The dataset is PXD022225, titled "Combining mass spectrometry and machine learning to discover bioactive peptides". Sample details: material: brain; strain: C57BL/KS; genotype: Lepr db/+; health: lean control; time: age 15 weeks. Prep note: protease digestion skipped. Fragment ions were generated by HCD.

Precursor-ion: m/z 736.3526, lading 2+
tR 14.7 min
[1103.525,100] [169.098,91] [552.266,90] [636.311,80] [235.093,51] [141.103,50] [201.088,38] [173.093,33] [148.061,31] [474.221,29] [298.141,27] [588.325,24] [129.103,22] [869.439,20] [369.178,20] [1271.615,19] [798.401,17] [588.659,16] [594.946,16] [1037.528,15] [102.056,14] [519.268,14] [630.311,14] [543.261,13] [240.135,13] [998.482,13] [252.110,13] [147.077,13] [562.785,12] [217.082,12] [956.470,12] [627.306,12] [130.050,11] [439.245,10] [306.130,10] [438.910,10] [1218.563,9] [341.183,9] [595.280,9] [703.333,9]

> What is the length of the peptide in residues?
Length: 15 residues.

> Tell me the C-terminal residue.
E, glutamate.

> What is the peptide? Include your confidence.
AEPAPSSKETPAASE
Assignment confidence: 99%

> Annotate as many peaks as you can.
102.056 -> imm E, 130.050 -> y1-H2O, 141.103 -> int(PA-CO), 148.061 -> y1, 169.098 -> int(PA), 173.093 -> a2, 201.088 -> b2, 217.082 -> y2-H2O, 235.093 -> y2, 240.135 -> int(PAA), 298.141 -> b3, 306.130 -> y3, 341.183 -> a4, 369.178 -> b4, 474.221 -> y5, 543.261 -> y11-H2O^2+, 552.266 -> y11^2+, 627.306 -> y13-H2O^2+, 630.311 -> int(PSSKET), 636.311 -> y13^2+, 998.482 -> b10, 1103.525 -> y11, 1271.615 -> y13

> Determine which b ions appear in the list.
b2, b3, b4 and b10.

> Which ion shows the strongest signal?
Peak m/z 1103.525 -> y11: the last 11 residues (PSSKETPAASE), charge 1+.